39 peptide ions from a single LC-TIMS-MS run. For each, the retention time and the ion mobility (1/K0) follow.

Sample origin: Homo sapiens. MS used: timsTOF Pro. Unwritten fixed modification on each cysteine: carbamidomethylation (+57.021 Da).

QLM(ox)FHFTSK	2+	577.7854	39.6	0.895
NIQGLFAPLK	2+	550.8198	67.0	0.880
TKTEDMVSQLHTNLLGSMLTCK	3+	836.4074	73.3	0.987
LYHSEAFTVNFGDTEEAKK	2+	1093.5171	48.7	1.339
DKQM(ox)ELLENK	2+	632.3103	23.2	0.902
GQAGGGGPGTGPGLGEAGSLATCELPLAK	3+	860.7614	72.2	1.074
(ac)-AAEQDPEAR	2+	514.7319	24.1	0.847
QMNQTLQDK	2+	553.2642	18.0	0.876
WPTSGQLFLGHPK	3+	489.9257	55.5	0.790
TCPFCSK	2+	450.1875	18.3	0.802
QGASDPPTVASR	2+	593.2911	21.9	0.886
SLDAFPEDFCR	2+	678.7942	61.4	0.952
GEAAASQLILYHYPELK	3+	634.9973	65.2	0.930
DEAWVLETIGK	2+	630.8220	74.8	0.927
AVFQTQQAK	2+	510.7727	21.4	0.855
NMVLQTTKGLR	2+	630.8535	34.2	0.974
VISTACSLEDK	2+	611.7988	32.3	0.929
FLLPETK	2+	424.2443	47.3	0.790
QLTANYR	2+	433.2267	9.1	0.780
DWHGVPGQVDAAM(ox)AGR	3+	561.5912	42.7	0.799
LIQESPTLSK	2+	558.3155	34.3	0.905
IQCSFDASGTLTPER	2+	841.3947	48.9	1.057
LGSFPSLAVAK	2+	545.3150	58.9	0.877
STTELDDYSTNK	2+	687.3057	29.8	0.958
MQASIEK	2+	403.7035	17.5	0.777
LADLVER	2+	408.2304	33.5	0.777
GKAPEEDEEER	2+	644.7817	4.6	0.936
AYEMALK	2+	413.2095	33.4	0.783
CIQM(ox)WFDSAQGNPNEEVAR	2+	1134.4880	60.8	1.210
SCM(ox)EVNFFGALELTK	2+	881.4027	85.3	1.075
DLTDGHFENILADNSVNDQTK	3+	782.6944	67.3	0.917
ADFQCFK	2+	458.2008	33.7	0.792
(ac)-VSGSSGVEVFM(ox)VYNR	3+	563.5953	32.1	0.795
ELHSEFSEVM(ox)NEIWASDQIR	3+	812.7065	75.8	0.947
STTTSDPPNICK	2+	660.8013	25.7	0.917
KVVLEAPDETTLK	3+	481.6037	42.7	0.780
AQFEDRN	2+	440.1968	8.2	0.774
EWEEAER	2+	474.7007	22.1	0.817
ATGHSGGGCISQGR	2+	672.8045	0.0	0.954